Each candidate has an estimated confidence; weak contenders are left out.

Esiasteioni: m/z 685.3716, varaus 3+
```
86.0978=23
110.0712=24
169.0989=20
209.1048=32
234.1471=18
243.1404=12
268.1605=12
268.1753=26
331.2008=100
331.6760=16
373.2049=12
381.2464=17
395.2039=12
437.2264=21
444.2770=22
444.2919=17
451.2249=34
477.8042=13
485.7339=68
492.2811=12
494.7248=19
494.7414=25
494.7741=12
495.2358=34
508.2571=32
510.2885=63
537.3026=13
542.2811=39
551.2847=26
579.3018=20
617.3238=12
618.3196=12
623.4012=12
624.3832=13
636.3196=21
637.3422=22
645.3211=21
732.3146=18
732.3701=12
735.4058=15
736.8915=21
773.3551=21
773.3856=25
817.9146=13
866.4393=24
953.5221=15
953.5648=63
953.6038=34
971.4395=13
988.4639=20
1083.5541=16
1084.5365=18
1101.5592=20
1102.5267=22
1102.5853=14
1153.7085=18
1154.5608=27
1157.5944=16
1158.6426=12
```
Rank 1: HALDAHQQSIPAVLEIPSK, secure
Formula: C91H148N26O28 | Calculated monoisotopic mass: 2053.0956 Da | Mass error: -1.3 ppm | Share of listed intensity explained: 52% | Bond coverage: 11 of 18 | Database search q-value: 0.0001 | Taxon: Homo sapiens
Ions assigned:
  86.0978 Imm-L/I
  110.0712 Imm-H
  169.0989 int. PA
  209.1048 b2
  234.1471 y2
  331.2008 y3
  437.2264 b4
  444.2770 y4
  451.2249 b8++
  485.7339 b9-H2O++
  494.7414 b9++
  508.2571 b5
  542.2811 b10-H2O++
  551.2847 b10++
  617.3238 a6
  645.3211 b6
  773.3551 b7
  953.5648 y9
  971.4395 b9-NH3
  988.4639 b9
  1083.5541 b10-H2O
  1084.5365 b10-NH3
  1101.5592 b10
  1153.7085 y11

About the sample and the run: Taxon: Homo sapiens. Proteolytic enzyme: trypsin. Measured on TripleTOF 5600.